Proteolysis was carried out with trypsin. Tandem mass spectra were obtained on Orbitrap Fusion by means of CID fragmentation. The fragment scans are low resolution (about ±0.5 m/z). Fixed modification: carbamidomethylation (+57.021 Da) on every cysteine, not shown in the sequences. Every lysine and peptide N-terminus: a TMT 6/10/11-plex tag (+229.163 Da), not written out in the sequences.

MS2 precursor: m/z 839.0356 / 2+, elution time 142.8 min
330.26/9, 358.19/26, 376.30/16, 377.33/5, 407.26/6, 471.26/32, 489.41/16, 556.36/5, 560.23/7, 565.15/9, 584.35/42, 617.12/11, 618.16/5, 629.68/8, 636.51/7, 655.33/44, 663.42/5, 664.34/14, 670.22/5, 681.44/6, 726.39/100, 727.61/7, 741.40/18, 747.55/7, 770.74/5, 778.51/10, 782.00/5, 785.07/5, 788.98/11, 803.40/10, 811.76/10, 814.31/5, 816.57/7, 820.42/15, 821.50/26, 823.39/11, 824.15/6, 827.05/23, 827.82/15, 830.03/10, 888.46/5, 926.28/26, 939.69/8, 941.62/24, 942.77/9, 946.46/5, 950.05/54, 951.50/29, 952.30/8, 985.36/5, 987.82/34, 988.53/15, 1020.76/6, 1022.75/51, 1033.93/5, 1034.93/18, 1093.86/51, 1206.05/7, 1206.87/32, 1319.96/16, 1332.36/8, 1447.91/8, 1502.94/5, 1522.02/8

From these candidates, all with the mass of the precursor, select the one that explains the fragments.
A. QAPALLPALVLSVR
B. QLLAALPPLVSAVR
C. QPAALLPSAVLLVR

Selected: B, QLLAALPPLVSAVR. Matches (b and y ions) = 4 for A, 14 for B and 5 for C.

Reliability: high, 99%
Annotated peaks: 330.26 a1; 358.19 b1; 471.26 b2; 556.36 a3; 584.35 b3; 655.33 b4; 726.39 b5; 741.40 y7; 820.42 y8-H2O; 821.50 b6-H2O; 830.03 precursor-H2O^2; 951.50 y9; 1022.75 y10; 1093.86 y11; 1206.87 y12; 1319.96 y13; 1502.94 b13